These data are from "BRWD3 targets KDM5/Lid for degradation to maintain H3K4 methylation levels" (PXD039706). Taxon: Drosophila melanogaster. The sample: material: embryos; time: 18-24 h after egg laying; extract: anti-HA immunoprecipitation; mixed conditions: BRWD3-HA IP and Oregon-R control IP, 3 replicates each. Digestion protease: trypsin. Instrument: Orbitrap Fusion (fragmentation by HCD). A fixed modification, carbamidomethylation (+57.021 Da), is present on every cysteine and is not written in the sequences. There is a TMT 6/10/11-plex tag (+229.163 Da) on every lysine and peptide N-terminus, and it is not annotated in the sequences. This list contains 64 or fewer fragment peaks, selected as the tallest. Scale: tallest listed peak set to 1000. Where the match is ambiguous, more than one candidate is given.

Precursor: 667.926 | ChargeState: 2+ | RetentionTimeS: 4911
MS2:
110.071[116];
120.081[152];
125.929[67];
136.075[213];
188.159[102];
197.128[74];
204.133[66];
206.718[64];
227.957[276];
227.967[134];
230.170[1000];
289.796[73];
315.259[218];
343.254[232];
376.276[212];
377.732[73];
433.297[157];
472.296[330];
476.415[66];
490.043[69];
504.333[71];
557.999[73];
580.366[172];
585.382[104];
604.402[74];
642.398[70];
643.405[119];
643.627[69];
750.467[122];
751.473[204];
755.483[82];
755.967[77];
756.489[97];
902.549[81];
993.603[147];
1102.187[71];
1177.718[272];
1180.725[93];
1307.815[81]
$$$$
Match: IEIGLFGK, 99%
Modified residues: only the fixed ones; Formula: C58[13C]8H109N11[15N]2O15; Intensity explained: 51%; Cleavages seen: 7 of 7; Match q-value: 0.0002; Organism: Drosophila melanogaster; Stretches of unproven order: none
Assignments: {"Imm-F": 120.081, "cleaved tag": 230.170, "a_1": 315.259, "b_1": 343.254, "y_1": 376.276, "y_2": 433.297, "b_2": 472.296, "y_3": 580.366, "b_3": 585.382, "b_4": 642.398, "y_5": 750.467, "b_5": 755.483, "b_6": 902.549}